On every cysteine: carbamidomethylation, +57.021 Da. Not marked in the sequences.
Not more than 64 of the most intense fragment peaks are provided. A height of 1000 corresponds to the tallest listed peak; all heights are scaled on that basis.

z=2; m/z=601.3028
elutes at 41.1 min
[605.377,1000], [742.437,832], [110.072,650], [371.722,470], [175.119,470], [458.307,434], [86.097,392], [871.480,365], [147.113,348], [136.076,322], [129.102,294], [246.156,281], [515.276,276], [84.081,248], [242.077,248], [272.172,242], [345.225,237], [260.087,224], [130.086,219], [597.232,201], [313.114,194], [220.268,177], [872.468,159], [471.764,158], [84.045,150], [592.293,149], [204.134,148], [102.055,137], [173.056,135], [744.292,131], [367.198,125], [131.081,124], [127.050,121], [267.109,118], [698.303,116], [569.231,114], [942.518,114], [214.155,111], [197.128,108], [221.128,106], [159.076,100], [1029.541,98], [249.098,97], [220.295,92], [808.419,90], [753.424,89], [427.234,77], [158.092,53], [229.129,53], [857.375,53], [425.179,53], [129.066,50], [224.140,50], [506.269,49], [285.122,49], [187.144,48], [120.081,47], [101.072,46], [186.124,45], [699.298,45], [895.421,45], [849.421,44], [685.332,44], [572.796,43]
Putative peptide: GDSAEHFLVAR [0.99]
Modified residues: none
Elemental formula: C52H80N16O17
Mass error: +1.9 ppm
Explained intensity: 70%
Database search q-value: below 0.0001
From protein: rRNA methyltransferase 2, mitochondrial (Mrm2, Q9VDT6)
Organism: Drosophila melanogaster
Neutral mass: 1200.591 Da
Residues whose order the peaks leave open: none
Matched peaks: 175.12 -> y1, 246.16 -> y2, 345.23 -> y3, 458.31 -> y4, 605.38 -> y5, 742.44 -> y6, 371.72 -> y6²⁺, 871.48 -> y7, 942.52 -> y8, 471.76 -> y8²⁺, 1029.54 -> y9, 515.28 -> y9²⁺, 572.80 -> y10²⁺, 173.06 -> b2, 260.09 -> b3, 597.23 -> b6, 744.29 -> b7, 857.38 -> b8, 158.09 -> y1-NH3, 229.13 -> y2-NH3, 427.23 -> y7-H2O²⁺, 506.27 -> y9-H2O²⁺, 242.08 -> b3-H2O, 313.11 -> b4-H2O, 569.23 -> a6, 592.29 -> precursor-H2O²⁺, 131.08 -> internal-SA-CO, 159.08 -> internal-SA, 249.10 -> internal-EH-H2O, 267.11 -> internal-EH, 425.18 -> internal-SAEH, 84.05 -> imm(E-H2O), 86.10 -> imm(L/I), 102.06 -> imm(E), 110.07 -> imm(H), 120.08 -> imm(F)

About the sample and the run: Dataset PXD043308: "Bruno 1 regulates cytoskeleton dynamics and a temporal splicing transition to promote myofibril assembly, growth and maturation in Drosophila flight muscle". The specimen is from Drosophila melanogaster. Protein cleavage by trypsin. The instrument in this experiment was Q Exactive HF; ions were fragmented by HCD.